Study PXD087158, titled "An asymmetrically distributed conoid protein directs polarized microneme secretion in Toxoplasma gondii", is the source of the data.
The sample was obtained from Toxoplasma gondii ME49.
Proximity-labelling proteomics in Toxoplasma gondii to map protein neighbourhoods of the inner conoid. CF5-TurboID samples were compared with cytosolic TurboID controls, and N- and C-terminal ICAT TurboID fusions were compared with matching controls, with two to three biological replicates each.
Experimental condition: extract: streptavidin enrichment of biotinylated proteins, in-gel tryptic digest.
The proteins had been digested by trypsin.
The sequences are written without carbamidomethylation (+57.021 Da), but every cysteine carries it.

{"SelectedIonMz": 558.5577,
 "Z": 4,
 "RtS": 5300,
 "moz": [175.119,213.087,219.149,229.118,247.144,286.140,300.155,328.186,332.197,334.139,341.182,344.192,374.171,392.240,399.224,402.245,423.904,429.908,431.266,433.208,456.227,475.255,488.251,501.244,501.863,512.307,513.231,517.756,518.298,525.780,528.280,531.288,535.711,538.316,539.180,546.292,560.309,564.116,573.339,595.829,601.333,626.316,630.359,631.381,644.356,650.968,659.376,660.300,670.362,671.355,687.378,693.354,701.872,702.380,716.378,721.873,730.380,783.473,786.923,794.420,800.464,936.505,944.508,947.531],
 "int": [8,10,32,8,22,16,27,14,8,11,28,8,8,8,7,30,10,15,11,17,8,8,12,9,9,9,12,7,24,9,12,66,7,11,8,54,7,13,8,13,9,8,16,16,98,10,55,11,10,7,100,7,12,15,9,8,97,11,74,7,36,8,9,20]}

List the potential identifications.
FVLDAIIGDPDKFIGVENLR
Certainty: near certain

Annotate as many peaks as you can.
  175.119 y1+
  402.245 y3+
  531.288 y4+
  630.359 y5+
  687.378 y6+
  344.192 y6++
  800.464 y7+
  947.531 y8+
  538.316 y9++
  595.829 y10++
  644.356 y11++
  429.908 y11+++
  701.872 y12++
  730.380 y13++
  786.923 y14++
  936.505 y17++
  247.144 b2+
  475.255 b4+
  546.292 b5+
  659.376 b6+
  944.508 b9+
  716.378 b13++
  693.354 y12-NH3++
  721.873 y13-NH3++
  528.280 b5-H2O+
  219.149 a2+
  518.298 a5+
  631.381 a6+
  213.087 internal DP
  229.118 internal LD
  286.140 internal IGD
  300.155 internal LDA
  328.186 internal VLD
  341.182 internal PDK
  399.224 internal VLDA
  488.251 internal PDKF
  601.333 internal PDKFI
  702.380 y12++ isotope

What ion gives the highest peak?
Peak at m/z 687.378, assigned y6+: the last 6 residues (GVENLR), charge 1+.

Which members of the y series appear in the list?
y1, y3, y4, y5, y6, y7, y8, y9, y10, y11, y12, y13, y14 and y17.

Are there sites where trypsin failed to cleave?
missed=1; after K12.